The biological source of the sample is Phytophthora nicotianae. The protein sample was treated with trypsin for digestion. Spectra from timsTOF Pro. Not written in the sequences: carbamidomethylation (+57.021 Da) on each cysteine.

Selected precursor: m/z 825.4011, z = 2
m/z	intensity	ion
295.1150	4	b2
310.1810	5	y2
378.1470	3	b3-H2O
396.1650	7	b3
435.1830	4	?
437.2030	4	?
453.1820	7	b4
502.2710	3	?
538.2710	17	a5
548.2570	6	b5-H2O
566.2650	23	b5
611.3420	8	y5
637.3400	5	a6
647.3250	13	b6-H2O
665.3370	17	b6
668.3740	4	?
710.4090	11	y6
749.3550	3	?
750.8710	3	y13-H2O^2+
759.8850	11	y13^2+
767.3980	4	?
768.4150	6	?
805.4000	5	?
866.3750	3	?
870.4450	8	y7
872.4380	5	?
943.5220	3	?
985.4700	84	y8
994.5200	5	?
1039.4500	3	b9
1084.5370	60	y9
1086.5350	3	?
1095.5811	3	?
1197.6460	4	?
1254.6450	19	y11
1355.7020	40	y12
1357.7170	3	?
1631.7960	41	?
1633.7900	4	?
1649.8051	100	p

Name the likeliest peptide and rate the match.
{"MYTGLVN(deam)CVSTIYK": 0.99}

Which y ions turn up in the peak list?
y2, y5, y6, y7, y8, y9, y11, y12 and y13.

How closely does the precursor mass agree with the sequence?
With a calculated m/z of 825.3993, the error comes to +2.2 ppm.

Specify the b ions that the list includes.
b2, b3, b4, b5, b6 and b9.